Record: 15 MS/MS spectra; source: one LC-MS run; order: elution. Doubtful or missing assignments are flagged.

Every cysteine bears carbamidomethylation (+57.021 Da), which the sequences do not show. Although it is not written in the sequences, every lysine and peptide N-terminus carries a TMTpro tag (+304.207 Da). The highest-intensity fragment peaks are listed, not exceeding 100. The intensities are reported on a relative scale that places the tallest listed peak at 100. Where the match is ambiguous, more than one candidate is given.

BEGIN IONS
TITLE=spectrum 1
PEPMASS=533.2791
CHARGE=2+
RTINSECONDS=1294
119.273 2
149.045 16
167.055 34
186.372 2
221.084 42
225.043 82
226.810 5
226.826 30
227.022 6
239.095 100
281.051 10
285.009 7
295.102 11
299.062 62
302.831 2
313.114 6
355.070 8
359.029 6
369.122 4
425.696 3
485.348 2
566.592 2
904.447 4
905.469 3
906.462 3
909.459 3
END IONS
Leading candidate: unknown

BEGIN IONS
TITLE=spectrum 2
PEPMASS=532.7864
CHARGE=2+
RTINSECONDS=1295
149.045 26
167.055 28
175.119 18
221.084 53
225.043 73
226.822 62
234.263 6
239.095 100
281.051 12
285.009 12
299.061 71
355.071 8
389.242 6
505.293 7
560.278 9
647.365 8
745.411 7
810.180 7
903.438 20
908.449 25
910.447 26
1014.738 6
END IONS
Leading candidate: AEAAQDR (low, 50%)
Peak annotations: 175.119 is y1, 505.293 is b2, 560.278 is y5, 647.365 is b4

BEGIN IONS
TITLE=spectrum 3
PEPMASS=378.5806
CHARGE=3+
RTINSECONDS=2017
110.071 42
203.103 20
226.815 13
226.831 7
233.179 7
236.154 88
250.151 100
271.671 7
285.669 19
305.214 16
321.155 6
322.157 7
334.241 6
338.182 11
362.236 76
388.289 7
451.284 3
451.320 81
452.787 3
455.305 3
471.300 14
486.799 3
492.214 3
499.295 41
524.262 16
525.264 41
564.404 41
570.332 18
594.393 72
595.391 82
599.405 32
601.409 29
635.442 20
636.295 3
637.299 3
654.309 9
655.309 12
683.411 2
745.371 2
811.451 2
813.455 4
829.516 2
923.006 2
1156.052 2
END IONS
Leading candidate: no confident match

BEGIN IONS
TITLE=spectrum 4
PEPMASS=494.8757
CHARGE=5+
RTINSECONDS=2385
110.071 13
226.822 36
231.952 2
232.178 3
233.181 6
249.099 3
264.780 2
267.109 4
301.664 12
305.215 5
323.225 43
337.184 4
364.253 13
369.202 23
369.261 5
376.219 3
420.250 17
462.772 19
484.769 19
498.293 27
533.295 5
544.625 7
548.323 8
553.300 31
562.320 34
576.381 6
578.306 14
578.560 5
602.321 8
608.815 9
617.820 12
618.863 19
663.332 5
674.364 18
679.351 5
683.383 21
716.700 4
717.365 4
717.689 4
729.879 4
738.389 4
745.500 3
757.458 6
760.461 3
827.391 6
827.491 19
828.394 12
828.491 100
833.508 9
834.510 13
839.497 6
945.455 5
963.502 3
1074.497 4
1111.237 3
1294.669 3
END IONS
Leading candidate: not identified

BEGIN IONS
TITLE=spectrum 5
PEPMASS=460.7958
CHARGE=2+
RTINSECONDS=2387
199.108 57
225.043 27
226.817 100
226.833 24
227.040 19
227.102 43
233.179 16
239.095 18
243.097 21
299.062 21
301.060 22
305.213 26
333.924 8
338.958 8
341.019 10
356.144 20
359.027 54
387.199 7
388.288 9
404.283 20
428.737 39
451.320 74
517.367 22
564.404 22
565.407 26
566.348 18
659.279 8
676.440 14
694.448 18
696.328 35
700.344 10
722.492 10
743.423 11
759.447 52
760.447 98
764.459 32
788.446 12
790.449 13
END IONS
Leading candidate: no confident match

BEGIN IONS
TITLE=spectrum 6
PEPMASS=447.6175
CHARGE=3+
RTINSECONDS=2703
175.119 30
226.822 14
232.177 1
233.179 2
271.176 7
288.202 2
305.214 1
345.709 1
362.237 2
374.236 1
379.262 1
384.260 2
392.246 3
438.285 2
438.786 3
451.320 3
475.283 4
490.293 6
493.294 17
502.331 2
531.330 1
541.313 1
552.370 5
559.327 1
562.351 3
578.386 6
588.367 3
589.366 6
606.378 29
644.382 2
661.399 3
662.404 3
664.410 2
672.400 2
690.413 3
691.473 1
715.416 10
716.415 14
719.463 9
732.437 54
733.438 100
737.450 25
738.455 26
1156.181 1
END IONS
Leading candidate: GQVTVTK (high, 90%)
Elemental formula: C47[13C]14H107N11[15N]4O17
Matched intensity: 7%
Protein: UDP-N-acetylglucosamine 1-carboxyvinyltransferase (murA, Q6MRK7)
Peak annotations: 305.214 is whole tag, 362.237 is b1, 451.320 is y1, 490.293 is b2, 552.370 is y2, 589.366 is b3, 672.400 is b4-H2O, 690.413 is b4

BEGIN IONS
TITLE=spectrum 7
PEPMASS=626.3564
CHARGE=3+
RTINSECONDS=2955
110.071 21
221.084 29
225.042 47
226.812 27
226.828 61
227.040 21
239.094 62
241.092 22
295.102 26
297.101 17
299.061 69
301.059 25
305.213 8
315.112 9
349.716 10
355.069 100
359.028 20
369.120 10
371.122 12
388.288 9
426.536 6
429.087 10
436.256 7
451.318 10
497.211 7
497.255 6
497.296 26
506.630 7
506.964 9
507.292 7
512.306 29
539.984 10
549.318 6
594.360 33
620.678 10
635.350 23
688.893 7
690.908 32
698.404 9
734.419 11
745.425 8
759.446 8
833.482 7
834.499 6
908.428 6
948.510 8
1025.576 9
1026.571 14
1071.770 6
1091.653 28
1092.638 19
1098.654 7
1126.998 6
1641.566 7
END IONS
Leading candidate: unknown

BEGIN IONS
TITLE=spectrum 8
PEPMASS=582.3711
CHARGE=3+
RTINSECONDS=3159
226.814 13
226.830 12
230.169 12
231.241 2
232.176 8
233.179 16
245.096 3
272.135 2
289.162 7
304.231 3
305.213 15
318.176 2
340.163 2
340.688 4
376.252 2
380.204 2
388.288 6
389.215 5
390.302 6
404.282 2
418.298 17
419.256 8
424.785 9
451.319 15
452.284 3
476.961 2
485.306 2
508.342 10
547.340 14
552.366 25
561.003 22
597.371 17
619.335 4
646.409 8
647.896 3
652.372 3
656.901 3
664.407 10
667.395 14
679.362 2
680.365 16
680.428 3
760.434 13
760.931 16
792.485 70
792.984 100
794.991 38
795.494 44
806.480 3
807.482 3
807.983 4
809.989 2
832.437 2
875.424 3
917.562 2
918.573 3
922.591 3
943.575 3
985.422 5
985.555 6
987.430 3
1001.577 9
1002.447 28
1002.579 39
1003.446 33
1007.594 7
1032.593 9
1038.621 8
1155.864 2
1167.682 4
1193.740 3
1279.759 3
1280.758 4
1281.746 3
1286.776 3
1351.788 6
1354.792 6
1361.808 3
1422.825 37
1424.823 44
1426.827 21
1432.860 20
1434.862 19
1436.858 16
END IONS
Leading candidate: LEVKDTK (high, 85%)
Elemental formula: C60[13C]21H140N12[15N]6O22
Matched intensity: 15%
Protein: DNA-directed RNA polymerase subunit beta' (rpoC, Q6MJ10)
Peak annotations: 305.213 is whole tag, 390.302 is a1, 418.298 is b1, 451.319 is y1, 547.340 is b2, 552.366 is y2, 597.371 is b5^2+, 646.409 is b3, 647.896 is b6^2+, 664.407 is y6^2+, 667.395 is y3, 1193.740 is b5

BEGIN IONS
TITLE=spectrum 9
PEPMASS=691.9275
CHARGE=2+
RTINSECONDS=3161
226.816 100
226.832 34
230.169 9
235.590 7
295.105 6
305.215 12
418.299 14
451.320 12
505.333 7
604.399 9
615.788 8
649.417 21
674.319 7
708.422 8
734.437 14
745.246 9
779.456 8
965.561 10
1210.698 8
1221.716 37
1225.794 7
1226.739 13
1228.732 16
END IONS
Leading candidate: ISQTTPK (low, 50%)
Peak annotations: 305.215 is whole tag, 418.299 is b1, 451.320 is y1, 505.333 is b2, 649.417 is y3, 734.437 is b4, 965.561 is y6

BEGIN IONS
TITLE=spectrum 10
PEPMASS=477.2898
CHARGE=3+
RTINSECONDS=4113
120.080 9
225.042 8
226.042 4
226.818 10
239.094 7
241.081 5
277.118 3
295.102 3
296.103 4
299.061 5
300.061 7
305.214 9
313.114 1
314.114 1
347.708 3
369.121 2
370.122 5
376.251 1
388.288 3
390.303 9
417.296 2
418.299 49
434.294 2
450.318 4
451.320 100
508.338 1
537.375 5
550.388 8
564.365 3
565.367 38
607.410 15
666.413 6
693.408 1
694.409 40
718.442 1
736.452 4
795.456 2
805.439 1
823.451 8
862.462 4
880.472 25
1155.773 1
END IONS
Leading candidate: LFEEGVK (very high, 99%)
Elemental formula: C54[13C]14H110N10[15N]4O18
Matched intensity: 80%
Protein: Exodeoxyribonuclease 7 small subunit (xseB, Q6MR96)
Peak annotations: 120.080 is Imm-F, 277.118 is int. FE, 305.214 is whole tag, 390.303 is a1, 418.299 is b1, 434.294 is y1-NH3, 451.320 is y1, 537.375 is a2, 550.388 is y2, 565.367 is b2, 607.410 is y3, 666.413 is a3, 694.409 is b3, 718.442 is y4-H2O, 736.452 is y4, 795.456 is a4, 805.439 is b4-H2O, 823.451 is b4, 862.462 is b5-H2O, 880.472 is b5

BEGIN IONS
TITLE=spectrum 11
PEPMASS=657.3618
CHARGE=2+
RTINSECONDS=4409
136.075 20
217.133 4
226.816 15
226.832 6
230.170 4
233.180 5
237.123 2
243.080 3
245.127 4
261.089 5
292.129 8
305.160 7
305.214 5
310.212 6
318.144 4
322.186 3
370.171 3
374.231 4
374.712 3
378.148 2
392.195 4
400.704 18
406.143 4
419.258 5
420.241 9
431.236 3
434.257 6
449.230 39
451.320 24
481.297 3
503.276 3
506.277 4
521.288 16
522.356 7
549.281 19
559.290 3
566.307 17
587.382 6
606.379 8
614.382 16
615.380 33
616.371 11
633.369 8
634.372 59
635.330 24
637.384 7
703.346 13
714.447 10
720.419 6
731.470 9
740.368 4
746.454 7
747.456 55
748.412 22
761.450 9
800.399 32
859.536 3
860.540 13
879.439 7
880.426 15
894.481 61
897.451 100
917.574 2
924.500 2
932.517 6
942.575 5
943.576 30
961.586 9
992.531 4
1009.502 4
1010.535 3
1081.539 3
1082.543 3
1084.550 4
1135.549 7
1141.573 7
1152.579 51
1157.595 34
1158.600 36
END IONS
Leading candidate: no peptide assigned
A peptide near this m/z would explain some peaks: ESILLTIPPGSQAGQR (3+), giving 431.236 is y4, 521.288 is b2, 559.290 is y5, 634.372 is b3, 703.346 is y7, 747.456 is b4, 800.399 is y8, 860.540 is b5, 897.451 is y9, 961.586 is b6, 1010.535 is y10

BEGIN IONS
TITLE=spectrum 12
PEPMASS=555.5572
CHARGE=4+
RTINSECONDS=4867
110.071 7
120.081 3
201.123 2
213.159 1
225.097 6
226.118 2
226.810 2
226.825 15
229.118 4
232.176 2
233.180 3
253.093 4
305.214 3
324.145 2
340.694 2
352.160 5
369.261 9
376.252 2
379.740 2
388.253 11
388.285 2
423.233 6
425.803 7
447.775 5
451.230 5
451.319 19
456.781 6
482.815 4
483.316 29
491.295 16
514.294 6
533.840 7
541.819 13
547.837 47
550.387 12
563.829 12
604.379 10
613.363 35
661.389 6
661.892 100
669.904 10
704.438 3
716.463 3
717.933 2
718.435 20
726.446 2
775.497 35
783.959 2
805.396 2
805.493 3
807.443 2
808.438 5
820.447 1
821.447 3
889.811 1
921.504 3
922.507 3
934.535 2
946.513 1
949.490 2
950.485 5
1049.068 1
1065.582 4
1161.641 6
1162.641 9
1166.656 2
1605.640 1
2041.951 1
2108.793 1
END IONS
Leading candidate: no peptide assigned

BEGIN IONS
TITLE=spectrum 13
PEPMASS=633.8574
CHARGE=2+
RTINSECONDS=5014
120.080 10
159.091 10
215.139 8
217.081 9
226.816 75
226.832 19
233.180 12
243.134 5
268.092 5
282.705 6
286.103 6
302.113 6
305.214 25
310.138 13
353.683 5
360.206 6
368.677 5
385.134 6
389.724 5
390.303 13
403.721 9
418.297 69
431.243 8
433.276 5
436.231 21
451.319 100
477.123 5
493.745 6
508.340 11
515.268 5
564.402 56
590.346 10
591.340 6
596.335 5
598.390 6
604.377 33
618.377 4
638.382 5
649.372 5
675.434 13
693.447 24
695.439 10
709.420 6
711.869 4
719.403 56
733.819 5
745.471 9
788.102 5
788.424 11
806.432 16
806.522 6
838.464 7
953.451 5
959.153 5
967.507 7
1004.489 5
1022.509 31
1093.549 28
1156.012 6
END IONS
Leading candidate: none found
A peptide near this m/z would explain some peaks: IWDSTDALELK (3+), giving 451.319 is y1, 564.402 is y2, 604.377 is b2, 693.447 is y3, 719.403 is b3, 806.432 is b4, 1022.509 is b6, 1093.549 is b7

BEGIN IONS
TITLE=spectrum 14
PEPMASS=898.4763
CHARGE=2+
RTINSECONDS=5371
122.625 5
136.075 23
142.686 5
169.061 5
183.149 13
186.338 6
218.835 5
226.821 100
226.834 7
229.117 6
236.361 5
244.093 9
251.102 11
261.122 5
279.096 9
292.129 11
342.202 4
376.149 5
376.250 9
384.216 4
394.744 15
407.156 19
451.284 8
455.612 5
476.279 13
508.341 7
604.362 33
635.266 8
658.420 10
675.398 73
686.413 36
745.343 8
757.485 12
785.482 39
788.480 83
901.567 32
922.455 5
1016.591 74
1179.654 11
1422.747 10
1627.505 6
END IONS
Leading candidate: not identified

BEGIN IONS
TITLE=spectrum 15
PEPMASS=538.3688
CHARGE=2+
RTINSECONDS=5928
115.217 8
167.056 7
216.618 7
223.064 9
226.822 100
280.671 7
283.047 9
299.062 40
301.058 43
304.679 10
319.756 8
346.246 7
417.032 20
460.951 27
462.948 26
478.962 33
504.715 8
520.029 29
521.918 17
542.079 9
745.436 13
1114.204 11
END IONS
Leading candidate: no confident match

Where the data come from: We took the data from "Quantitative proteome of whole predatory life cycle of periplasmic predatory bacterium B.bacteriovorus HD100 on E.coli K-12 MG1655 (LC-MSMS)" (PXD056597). organism=Bdellovibrio bacteriovorus HD100. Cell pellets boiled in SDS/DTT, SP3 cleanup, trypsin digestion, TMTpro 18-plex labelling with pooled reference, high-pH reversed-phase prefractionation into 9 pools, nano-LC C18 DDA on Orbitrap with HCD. Digestion of the proteins employed trypsin. Acquisition instrument: Orbitrap Fusion Lumos.